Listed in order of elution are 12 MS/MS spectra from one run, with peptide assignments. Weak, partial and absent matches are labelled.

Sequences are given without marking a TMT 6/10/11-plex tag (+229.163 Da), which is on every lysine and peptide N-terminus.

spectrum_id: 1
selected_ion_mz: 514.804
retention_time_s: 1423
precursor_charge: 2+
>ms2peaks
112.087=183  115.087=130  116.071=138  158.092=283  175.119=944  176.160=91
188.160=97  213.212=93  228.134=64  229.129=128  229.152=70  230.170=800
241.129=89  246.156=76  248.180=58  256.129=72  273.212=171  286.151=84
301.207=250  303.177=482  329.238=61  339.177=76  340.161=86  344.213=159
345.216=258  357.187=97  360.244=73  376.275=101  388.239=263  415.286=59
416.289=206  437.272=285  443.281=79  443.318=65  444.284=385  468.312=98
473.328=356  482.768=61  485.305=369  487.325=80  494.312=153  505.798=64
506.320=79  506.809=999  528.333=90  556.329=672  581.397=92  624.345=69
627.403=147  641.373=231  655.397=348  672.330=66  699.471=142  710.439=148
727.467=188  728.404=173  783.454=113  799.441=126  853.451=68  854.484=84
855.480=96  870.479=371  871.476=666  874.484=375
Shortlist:
1) ASPAVQAR	high, 99%
Matched intensity: 40%
From protein: Xaa-Pro dipeptidase (PEPD, A0A9L0RR29)
Observed mass: 1027.593 Da
Order not shown by the fragments: P3-A4
Assignments: y1 175.119, tag ion 230.170, b4 556.329, b5 655.397, y1-17 158.092, b2 388.239, b1 301.207, y6 641.373, imm R-17 112.087, y7 728.404, a1 273.212, a5 627.403, y2-17 229.129, b6 783.454, y3-17 357.187, a4 528.333, y2 246.156, a2 360.244, int SPA 256.129, y6-17 624.345, parent-18^2 505.798

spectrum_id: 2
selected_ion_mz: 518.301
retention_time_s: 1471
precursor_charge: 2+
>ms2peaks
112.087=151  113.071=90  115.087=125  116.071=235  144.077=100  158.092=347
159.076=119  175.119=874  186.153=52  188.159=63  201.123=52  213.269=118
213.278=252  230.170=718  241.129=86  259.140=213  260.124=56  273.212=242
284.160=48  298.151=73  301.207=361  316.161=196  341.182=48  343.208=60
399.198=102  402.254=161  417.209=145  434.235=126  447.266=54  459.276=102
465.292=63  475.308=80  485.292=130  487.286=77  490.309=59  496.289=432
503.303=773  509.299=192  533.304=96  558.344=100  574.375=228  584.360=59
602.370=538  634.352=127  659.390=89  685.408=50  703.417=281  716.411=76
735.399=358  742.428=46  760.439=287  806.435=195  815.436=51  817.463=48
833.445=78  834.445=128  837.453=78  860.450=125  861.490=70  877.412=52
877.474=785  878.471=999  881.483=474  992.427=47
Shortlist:
1) ATTVTGTR	high, 99%
Matched intensity: 56%
From protein: Plasminogen (PLG, P80010)
Observed mass: 1034.587 Da
Order not shown by the fragments: none
Assignments: y1 175.119, b3 503.303, tag ion 230.170, b4 602.370, b1 301.207, y7 735.399, y1-17 158.092, b6 760.439, b5 703.417, a1 273.212, a4 574.375, y2-17 259.140, y3-17 316.161, parent-18^2 509.299, b2 402.254, imm R-17 112.087, y4-17 417.209, b3-18 485.292, y6 634.352, y4 434.235, int TG 159.076, y5 533.304, a3 475.308, b7 861.490, b4-18 584.360, int TGT 260.124, int TV 201.123, b5-18 685.408, b6-18 742.428

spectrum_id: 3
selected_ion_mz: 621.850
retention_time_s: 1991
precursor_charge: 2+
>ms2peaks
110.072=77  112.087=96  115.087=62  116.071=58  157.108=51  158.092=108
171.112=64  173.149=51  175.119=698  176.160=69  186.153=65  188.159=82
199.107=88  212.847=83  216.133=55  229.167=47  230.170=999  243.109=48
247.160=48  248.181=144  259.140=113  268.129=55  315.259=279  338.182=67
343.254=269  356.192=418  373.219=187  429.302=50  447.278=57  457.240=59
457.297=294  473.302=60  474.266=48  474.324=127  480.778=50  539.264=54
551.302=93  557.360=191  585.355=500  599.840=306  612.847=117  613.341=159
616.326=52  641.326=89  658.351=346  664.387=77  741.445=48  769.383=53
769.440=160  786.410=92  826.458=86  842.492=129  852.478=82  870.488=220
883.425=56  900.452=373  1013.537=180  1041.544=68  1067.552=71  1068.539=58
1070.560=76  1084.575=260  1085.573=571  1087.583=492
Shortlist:
1) LNQPSTPTR	high, 99%
Matched intensity: 64%
From protein: Dual specificity mitogen-activated protein kinase kinase 2 (MAP2K2, F6YUU0)
Observed mass: 1241.685 Da
Order not shown by the fragments: P4-S5, P7-T8
Assignments: tag ion 230.170, y1 175.119, b3 585.355, y3-17 356.192, y8 900.452, y6 658.351, b2 457.297, a1 315.259, b1 343.254, b6 870.488, a3 557.360, y3 373.219, b5 769.440, parent-17^2 613.341, a6 842.492, parent-18^2 612.847, y2-17 259.140, y1-17 158.092, imm R-17 112.087, y7 786.410, y6-17 641.326, int TP 199.107, b6-18 852.478, int TP-28 171.112, y4-17 457.240, y8-17 883.425, y7-17 769.383, y1-18 157.108, a2 429.302, int NQ 243.109, y4 474.266, a5 741.445

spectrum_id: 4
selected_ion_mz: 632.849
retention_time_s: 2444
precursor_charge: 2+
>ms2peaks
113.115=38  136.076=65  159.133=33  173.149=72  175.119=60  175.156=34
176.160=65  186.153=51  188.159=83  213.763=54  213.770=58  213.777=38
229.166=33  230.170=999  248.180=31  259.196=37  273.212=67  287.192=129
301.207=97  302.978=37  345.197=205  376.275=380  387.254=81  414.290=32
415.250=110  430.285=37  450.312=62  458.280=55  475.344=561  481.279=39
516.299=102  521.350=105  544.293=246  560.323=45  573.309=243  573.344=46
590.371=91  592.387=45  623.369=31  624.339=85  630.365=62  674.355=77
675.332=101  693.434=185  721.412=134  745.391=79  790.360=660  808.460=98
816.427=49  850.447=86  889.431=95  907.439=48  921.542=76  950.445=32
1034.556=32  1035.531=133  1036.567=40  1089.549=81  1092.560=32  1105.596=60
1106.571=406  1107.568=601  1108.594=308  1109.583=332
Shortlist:
1) GQEMDVK	high, 99%
Matched intensity: 46%
From protein: Starch-binding domain-containing protein 1 (STBD1, A0A9L0RI06)
Observed mass: 1263.683 Da
Order not shown by the fragments: none
Assignments: tag ion 230.170, b5 790.360, y2 475.344, y1 376.275, b3 544.293, y4 721.412, b1 287.192, b2 415.250, a3 516.299, b4 675.332, b6 889.431, y3 590.371, y5 850.447, parent-17^2 624.339, a2 387.254, y3-17 573.344, a1 259.196

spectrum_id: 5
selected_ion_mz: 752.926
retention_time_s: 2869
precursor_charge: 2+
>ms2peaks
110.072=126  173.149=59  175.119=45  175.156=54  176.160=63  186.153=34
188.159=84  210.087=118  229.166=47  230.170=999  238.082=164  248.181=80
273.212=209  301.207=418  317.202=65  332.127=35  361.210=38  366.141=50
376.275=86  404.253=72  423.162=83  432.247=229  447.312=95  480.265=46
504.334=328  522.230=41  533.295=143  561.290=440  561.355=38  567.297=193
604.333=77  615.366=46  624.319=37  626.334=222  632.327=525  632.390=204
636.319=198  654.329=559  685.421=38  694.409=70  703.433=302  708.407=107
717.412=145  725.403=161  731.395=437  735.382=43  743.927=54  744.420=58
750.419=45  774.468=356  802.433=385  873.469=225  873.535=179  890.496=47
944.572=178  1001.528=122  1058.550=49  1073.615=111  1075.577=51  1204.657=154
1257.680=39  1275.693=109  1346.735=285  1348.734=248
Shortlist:
1) MASP(ox)VAAQAGK	low, 55%
2) M(ox)ASPVAAQAGK	very low, 30%
3) AM(ox)SPVAAQAGK	very low, 15%
From protein: Succinate--CoA ligase [GDP-forming] subunit beta, mitochondrial (SUCLG2, A0A9L0SDR7)
Observed mass: 1503.837 Da
Assignments under the best match: tag ion 230.170, b4 632.327, b5 731.395, b6 802.433, y6 774.468, y3 504.334, y5 703.433, b2 432.247, b7 873.469, y4 632.390, y7 873.535, b8 1001.528, y9 1073.615, y1 376.275, a4 604.333, a2 404.253, parent-17^2 744.420, parent-18^2 743.927, y4-17 615.366, b1 361.210

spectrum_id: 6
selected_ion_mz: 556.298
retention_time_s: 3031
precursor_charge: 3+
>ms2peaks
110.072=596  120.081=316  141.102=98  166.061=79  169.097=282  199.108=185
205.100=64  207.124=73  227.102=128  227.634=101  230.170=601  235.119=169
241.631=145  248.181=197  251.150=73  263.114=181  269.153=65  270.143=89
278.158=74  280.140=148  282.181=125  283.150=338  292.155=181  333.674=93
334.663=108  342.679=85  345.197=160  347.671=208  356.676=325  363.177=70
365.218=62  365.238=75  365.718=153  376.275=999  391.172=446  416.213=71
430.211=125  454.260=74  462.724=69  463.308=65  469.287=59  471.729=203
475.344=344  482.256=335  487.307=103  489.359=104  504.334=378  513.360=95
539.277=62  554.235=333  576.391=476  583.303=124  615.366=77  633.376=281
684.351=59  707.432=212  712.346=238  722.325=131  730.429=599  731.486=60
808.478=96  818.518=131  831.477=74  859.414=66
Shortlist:
1) DHTEFTMTVK	high, 99%
Matched intensity: 51%
From protein: Fibronectin type III and SPRY domain containing 2 (FSD2, F6X2R5)
Observed mass: 1665.872 Da
Order not shown by the fragments: none
Assignments: y1 376.275, tag ion 230.170, imm H 110.072, y3 576.391, y2 475.344, b3-18^2 283.150, b2 482.256, b4^2 356.676, imm F 120.081, b4 712.346, y4 707.432, b4-18^2 347.671, b6-18^2 471.729, b3^2 292.155, b1 345.197, b2^2 241.631, b5^2 430.211, b3 583.303, y5 808.478, a2 454.260, b5 859.414, a4 684.351

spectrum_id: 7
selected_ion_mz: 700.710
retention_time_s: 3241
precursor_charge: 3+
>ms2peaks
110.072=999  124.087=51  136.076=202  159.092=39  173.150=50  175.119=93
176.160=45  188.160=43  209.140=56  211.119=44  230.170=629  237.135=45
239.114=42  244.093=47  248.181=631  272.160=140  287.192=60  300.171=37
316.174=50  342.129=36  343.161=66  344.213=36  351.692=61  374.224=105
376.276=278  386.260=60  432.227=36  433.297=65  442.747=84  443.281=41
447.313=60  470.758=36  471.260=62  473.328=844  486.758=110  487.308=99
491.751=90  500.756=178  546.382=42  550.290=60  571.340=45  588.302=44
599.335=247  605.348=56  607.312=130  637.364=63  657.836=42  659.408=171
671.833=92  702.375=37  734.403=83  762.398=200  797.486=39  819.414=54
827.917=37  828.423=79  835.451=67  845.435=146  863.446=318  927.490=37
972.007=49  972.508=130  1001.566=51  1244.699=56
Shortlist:
1) GSPQYTHVNEVWPK	high, 99%
Matched intensity: 67%
From protein: Dual specificity phosphatase 29 (DUSP29, P0C592)
Observed mass: 2099.108 Da
Order not shown by the fragments: P3-Q4
Assignments: imm H 110.072, y2 473.328, tag ion 230.170, b6 863.446, y1 376.276, b4 599.335, imm Y 136.076, b5 762.398, b7^2 500.756, y3 659.408, b6-18 845.435, b9^2 607.312, b2 374.224, b10^2 671.833, b7-18^2 491.751, a5 734.403, a6 835.451, int VNE 343.161, b1 287.192, b8^2 550.290, int HV-28 209.140, y6 1001.566, int NE 244.093, int HV 237.135, a4 571.340, int TH-28 211.119, int TH 239.114, a3 443.281, imm W 159.092

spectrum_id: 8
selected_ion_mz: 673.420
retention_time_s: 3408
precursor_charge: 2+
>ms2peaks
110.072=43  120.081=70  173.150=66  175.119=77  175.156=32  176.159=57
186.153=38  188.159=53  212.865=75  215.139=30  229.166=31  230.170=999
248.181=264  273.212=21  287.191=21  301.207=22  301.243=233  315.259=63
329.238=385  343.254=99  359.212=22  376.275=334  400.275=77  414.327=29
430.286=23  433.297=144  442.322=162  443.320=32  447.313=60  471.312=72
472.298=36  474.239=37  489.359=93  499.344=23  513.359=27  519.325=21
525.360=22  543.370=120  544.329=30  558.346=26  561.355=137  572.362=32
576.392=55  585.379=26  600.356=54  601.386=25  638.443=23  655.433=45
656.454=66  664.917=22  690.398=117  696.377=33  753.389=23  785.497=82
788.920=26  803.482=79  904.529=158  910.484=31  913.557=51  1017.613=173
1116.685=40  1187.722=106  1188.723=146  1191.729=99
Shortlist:
1) VITLEQGK	high, 99%
Matched intensity: 60%
From protein: Methylmalonate-semialdehyde/malonate-semialdehyde dehydrogenase [acylating], mitochondrial (ALDH6A1, A0A3Q2KSA1)
Observed mass: 1344.825 Da
Order not shown by the fragments: none
Assignments: tag ion 230.170, b1 329.238, y1 376.275, a1 301.243, y7 1017.613, b2 442.322, y6 904.529, y2 433.297, y3 561.355, b3 543.370, y4 690.398, b5 785.497, y5 803.482, b4 656.454, b6 913.557, b2+i 443.320, int IT 215.139, y3-17 544.329, a2 414.327, b4-18 638.443, parent-17^2 664.917, b3-18 525.360

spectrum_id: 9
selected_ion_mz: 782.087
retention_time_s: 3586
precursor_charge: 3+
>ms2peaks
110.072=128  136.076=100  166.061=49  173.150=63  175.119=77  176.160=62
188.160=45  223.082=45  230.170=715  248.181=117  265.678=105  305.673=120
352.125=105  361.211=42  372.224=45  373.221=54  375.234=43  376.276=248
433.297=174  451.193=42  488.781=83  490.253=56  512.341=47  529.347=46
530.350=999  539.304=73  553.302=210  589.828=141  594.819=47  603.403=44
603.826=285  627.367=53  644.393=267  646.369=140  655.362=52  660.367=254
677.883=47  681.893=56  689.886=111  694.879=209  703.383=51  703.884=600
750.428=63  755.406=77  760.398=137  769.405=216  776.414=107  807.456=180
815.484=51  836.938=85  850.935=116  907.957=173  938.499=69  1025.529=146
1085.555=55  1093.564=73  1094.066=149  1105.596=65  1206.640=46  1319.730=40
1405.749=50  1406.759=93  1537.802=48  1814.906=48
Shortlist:
1) MEKEETISMYNPGK	high, 99%
Matched intensity: 72%
From protein: Protein phosphatase 1 regulatory subunit 3A (PPP1R3A, A0A5F5Q4B8)
Observed mass: 2343.239 Da
Order not shown by the fragments: K3-E4
Assignments: y3 530.350, tag ion 230.170, b8^2 703.884, b6^2 603.826, y4 644.393, b7^2 660.367, y1 376.276, b9^2 769.405, b5^2 553.302, b8-18^2 694.879, y5 807.456, y2 433.297, b11^2 907.957, y7 1025.529, b9-18^2 760.398, b10^2 850.935, parent-17^3 776.414, y3^2 265.678, imm Y 136.076, b8 1406.759, b4^2 488.781, y6 938.499, b5 1105.596, b2 490.253, y4-17 627.367, b11 1814.906, b9 1537.802, y3-18 512.341, b6-18^2 594.819, b6 1206.640, b1 361.211, b7 1319.730

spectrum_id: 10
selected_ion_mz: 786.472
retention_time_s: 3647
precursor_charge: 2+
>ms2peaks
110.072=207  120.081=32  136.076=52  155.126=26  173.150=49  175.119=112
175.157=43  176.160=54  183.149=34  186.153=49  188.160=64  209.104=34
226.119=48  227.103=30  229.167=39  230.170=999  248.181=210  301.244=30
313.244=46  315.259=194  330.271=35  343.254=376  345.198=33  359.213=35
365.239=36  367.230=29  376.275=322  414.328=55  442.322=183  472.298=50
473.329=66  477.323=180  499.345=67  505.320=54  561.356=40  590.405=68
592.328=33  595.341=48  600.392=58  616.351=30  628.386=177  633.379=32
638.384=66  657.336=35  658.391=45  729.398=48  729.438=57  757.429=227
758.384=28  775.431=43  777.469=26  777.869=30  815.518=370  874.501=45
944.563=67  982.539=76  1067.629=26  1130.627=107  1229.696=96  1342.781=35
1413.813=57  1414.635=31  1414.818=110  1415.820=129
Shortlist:
1) LVGEEPQLTK	high, 99%
Matched intensity: 62%
From protein: ATP-binding cassette sub-family F member 2 (ABCF2, A0A5F5PNE7)
Observed mass: 1570.929 Da
Order not shown by the fragments: P6-Q7
Assignments: tag ion 230.170, b1 343.254, y5 815.518, y1 376.275, b5 757.429, a1 315.259, b2 442.322, y2 477.323, b4 628.386, y8 1130.627, y9 1229.696, b7 982.539, y3 590.405, y6 944.563, b3 499.345, a4 600.392, a5 729.438, a2 414.328, int PQ 226.119, int EP 227.103, parent-18^2 777.469

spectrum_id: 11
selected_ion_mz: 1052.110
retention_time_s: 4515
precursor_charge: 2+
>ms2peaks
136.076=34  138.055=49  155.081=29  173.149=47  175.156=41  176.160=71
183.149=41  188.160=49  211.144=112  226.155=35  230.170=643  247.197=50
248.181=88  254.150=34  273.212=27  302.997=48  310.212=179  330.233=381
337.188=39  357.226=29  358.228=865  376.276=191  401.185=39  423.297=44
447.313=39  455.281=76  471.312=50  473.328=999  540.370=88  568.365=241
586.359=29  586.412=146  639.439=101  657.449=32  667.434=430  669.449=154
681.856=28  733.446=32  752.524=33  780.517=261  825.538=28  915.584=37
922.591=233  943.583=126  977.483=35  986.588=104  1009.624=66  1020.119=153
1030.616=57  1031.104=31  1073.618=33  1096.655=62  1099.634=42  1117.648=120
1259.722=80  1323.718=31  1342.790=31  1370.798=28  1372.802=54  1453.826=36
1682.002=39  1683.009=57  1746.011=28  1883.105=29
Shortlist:
1) QPLVIYSSPGVM(ox)LPK	high, 99%
Matched intensity: 89%
From protein: Carnitine O-acetyltransferase (CRAT, A0A9L0RUL7)
Observed mass: 2102.205 Da
Order not shown by the fragments: P9-V11
Assignments: y2 473.328, b1 358.228, tag ion 230.170, b4 667.434, a1 330.233, b5 780.517, b3 568.365, y7-64 922.591, y1 376.276, int PLV 310.212, y4-64 669.449, parent-64^2 1020.119, y3 586.412, b6 943.583, b8 1117.648, int PL 211.144, y7 986.588, a4 639.439, a3 540.370, y10-64 1259.722, b2 455.281, y8-64 1009.624, y9-64 1096.655, y14-64+i 1683.009, b7 1030.616, y11-64 1372.802, int PLVI 423.297, b8-18 1099.634, int PL-28 183.149, int PGVM(ox) 401.185, y14-64 1682.002, a6 915.584, b12-64 1453.826, int PGV 254.150, imm Y 136.076, a5 752.524, y8 1073.618, y4 733.446, y10 1323.718, a11 1342.790, int PG 155.081, int PLVIY 586.359, y6-64 825.538, y14 1746.011, b11 1370.798

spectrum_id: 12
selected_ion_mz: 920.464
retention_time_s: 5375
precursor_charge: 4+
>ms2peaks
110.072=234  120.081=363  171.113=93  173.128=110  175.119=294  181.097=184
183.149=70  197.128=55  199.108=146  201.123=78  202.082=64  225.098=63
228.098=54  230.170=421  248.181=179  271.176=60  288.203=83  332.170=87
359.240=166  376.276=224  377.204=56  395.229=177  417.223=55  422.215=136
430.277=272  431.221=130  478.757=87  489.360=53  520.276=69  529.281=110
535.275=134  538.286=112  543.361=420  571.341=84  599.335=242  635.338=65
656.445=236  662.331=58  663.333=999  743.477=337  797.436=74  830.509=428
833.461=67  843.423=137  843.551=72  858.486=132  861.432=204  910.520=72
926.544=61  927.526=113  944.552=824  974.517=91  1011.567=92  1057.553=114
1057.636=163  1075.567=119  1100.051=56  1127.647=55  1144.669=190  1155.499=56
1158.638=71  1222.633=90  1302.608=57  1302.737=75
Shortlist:
1) M(ox)TGQPTITFPISHTM(ox)LDEDGTSLNSSILAALR	high, 99%
Matched intensity: 79%
From protein: Phosphorylase b kinase regulatory subunit (PHKA1, A0A3Q2IC82)
Observed mass: 3677.827 Da
Order not shown by the fragments: T2-G3, P5-T6, P10-D19, G20-T21
Assignments: b4 663.333, y9 944.552, y8 830.509, tag ion 230.170, y5 543.361, imm F 120.081, y7 743.477, y1 175.119, y4 430.277, b4-64 599.335, y6 656.445, imm H 110.072, b6 861.432, y11 1144.669, int PT-18 181.097, y3 359.240, y10 1057.636, int PT 199.108, b6-18 843.423, b3 535.275, b8 1075.567, b8-18 1057.553, y9-17 927.526, int IS-28 173.128, int PT-28 171.113, b8-64 1011.567, b7 974.517, b9 1222.633, y2 288.203, int IS 201.123, y13 1302.737, b6-64 797.436, b7-64 910.520, b9-64 1158.638, a4 635.338, int NS 202.082, int SH 225.098, y9-18 926.544, y2-17 271.176, b1 377.204, y11-17 1127.647

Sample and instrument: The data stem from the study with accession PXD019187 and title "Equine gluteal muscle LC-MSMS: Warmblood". The sample is from Equus caballus. Sample details: strain: Warmblood; material: gluteus medius muscle; mixed groups: myofibrillar myopathy and control horses in one TMT10 set; extract: RIPA buffer protein extract, tryptic peptides. The proteins were cleaved with trypsin. Note that the instrument was Q Exactive HF.